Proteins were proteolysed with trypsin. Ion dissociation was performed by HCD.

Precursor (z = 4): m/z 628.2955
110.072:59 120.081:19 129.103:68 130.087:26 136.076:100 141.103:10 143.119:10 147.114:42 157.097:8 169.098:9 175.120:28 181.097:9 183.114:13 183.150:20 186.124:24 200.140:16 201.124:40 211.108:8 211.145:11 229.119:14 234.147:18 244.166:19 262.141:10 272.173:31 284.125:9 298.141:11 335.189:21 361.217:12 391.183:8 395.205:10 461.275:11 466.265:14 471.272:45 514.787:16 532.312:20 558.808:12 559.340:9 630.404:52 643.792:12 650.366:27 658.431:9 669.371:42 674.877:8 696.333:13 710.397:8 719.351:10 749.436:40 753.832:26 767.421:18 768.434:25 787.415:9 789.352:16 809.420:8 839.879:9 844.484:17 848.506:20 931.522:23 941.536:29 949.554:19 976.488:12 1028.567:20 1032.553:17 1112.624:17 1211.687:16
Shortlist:
  VPNHAAELTAGYYNLDDRDGYR (0.90)
Elemental formula: C109H160N32O37
Calculated mass: 2509.1622 Da
Precursor mass error: -3.7 ppm
Explained intensity: 21%
Cleavages seen: 8 of 21
Fragment matches: 136.08 -> immonium Y | 110.07 -> immonium H | 175.12 -> y(1) | 753.83 -> y(12)++ | 789.35 -> y(13)++ | 643.79 -> y(10)++ | 395.21 -> y(3) | 719.35 -> b(7) | 839.88 -> y(14)++ | 391.18 -> y(6)++